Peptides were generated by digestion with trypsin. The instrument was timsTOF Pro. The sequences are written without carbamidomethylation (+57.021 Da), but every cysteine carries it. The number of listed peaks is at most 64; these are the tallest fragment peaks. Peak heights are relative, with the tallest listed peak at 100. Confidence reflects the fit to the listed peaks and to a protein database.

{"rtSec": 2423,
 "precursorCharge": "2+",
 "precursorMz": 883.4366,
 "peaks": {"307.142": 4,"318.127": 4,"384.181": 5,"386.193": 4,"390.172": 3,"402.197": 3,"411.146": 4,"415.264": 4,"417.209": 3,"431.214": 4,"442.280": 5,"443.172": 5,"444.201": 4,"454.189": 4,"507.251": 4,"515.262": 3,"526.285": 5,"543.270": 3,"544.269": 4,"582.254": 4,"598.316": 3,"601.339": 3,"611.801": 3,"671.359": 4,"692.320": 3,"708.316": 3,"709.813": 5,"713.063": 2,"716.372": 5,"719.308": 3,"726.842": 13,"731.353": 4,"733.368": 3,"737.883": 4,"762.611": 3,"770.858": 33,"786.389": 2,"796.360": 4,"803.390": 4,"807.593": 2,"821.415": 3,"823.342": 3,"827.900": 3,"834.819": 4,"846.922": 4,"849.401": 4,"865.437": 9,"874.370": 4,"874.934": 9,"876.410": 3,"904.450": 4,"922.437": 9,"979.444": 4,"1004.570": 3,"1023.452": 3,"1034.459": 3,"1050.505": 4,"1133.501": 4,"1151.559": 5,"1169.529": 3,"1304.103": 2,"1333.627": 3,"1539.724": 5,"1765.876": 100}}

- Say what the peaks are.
  307.142 y2, 444.201 y3, 708.316 y5, 922.437 y7, 1050.505 y8, 1151.559 y9, 611.801 y10 2+, 726.842 y12 2+, 1539.724 y13, 716.372 b7, 803.390 y6-H2O, 904.450 y7-H2O, 1333.627 y11-H2O, 526.285 b5-H2O, 874.934 prec-NH3 2+, 1765.876 prec, 318.127 int STE, 402.197 int ATQT, 431.214 int LSTE, 515.262 int LTYH

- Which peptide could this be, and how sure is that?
  - LLSTEATQTLTYHCK | good

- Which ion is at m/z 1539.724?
  At m/z 1539.724: y13, corresponding to the last 13 residues (STEATQTLTYHCK), charge 1+.

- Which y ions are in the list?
  y2, y3, y5, y7, y8, y9, y10, y12 and y13.